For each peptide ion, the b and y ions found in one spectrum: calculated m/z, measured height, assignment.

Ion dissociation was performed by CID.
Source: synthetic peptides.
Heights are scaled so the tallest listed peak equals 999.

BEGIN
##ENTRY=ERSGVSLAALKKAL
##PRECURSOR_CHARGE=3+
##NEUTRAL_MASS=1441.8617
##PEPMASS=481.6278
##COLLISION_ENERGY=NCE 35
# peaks
143.579 [13] "b2^2"
166.121 [26] "y3^2"
187.095 [39] "b3^2"
203.139 [65] "y2"
215.606 [39] "b4^2"
230.168 [26] "y4^2"
286.151 [208] "b2"
308.656 [39] "b6^2"
322.229 [376] "y6^2"
331.234 [259] "y3"
357.747 [726] "y7^2"
365.198 [195] "b7^2"
373.183 [78] "b3"
400.717 [337] "b8^2"
414.289 [246] "y8^2"
430.204 [272] "b4"
436.235 [350] "b9^2"
457.805 [337] "y9^2"
459.329 [960] "y4"
492.777 [39] "b10^2"
507.340 [65] "y10^2"
529.273 [233] "b5"
535.850 [78] "y11^2"
556.825 [259] "b11^2"
572.413 [753] "y5"
579.366 [441] "y12^2"
616.305 [856] "b6"
620.872 [428] "b12^2"
643.450 [947] "y6"
656.391 [999] "b13^2"
657.417 [143] "y13^2"
714.487 [571] "y7"
729.389 [687] "b7"
800.426 [363] "b8"
827.571 [39] "y8"
871.463 [233] "b9"
984.547 [117] "b10"
1112.642 [52] "b11"
END

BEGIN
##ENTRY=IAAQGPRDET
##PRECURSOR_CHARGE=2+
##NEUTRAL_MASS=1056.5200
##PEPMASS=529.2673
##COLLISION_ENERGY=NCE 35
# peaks
185.128 [230] "b2"
256.166 [120] "b3"
364.135 [20] "y3"
384.224 [240] "b4"
401.688 [70] "y7^2"
405.217 [30] "b8^2"
437.207 [430] "y8^2"
441.246 [120] "b5"
469.738 [659] "b9^2"
472.725 [110] "y9^2"
520.236 [639] "y4"
617.289 [380] "y5"
674.310 [999] "y6"
694.399 [60] "b7"
802.369 [290] "y7"
809.426 [90] "b8"
873.406 [519] "y8"
938.469 [100] "b9"
944.443 [120] "y9"
END

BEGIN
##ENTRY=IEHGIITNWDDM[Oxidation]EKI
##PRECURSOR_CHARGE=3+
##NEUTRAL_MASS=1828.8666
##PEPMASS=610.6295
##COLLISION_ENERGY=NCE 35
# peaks
243.134 [20] "b2"
260.197 [30] "y2"
275.653 [80] "b5^2"
326.155 [40] "y5^2"
332.195 [20] "b6^2"
380.193 [30] "b3"
382.719 [30] "b7^2"
383.668 [80] "y6^2"
389.239 [40] "y3"
437.214 [30] "b4"
439.740 [80] "b8^2"
476.708 [350] "y7^2"
532.780 [400] "b9^2"
533.729 [250] "y8^2"
536.275 [410] "y4"
550.298 [140] "b5"
584.253 [330] "y9^2"
590.293 [170] "b10^2"
640.795 [60] "y10^2"
647.807 [20] "b11^2"
651.302 [240] "y5"
663.382 [270] "b6"
721.324 [60] "b12^2"
725.848 [20] "y12^2"
764.430 [100] "b7"
766.329 [549] "y6"
785.846 [360] "b13^2"
794.377 [30] "y13^2"
849.893 [999] "b14^2"
858.898 [30] "y14^2"
878.473 [260] "b8"
952.408 [250] "y7"
1064.552 [20] "b9"
1066.451 [70] "y8"
END